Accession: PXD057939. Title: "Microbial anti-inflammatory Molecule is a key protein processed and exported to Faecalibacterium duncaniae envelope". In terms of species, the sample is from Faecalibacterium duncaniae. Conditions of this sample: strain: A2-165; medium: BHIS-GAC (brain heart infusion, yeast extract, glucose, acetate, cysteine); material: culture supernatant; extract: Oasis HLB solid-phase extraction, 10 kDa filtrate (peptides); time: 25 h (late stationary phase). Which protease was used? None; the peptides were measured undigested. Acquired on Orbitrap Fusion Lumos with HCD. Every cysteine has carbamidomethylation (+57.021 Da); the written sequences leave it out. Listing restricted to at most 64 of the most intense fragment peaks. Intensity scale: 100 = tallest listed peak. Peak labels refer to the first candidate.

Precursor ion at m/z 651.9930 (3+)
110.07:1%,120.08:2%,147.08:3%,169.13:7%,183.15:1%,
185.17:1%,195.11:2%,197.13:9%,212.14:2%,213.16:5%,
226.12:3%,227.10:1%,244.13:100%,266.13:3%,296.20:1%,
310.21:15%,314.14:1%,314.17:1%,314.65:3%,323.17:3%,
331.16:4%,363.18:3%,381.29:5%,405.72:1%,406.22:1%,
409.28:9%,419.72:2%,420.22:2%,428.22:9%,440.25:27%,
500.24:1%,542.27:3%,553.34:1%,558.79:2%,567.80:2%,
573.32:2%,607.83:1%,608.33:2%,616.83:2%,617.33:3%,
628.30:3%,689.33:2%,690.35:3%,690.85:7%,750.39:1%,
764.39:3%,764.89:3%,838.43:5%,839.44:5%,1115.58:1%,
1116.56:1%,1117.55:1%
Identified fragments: 331.16 [y3 +PQS], 428.22 [y4 +P], 266.13 [b2 +HQ], 363.18 [b3 +P], 500.24 [b4 +H], 628.30 [b5 +Q], 314.65 [b5^2], 838.43 [b7 +PL], 419.72 [b7^2], 616.83 [b11^2], 690.35 [b12^2 +M[Oxidation]], 314.14 [y3-NH3], 1115.58 [b10-H2O], 1116.56 [b10-NH3], 607.83 [b11-H2O^2], 110.07 [H immonium], 120.08 [F immonium], 839.44 [b7 M+1]
Interpretation: HQPHQPLPPTVM[Oxidation]FPPQS (99%)
Mods: oxidation on M12 | Formula: C89H132N24O24S | Calculated mass: 1952.9567 Da | Error: +0.2 ppm | Share of listed intensity explained: 18% | Bonds covered: 9 of 16 | Precursor neutral mass: 1952.957 Da | Order not fixed by the main ion series: H1-Q2, P6-L7, P8-V11, P15-S17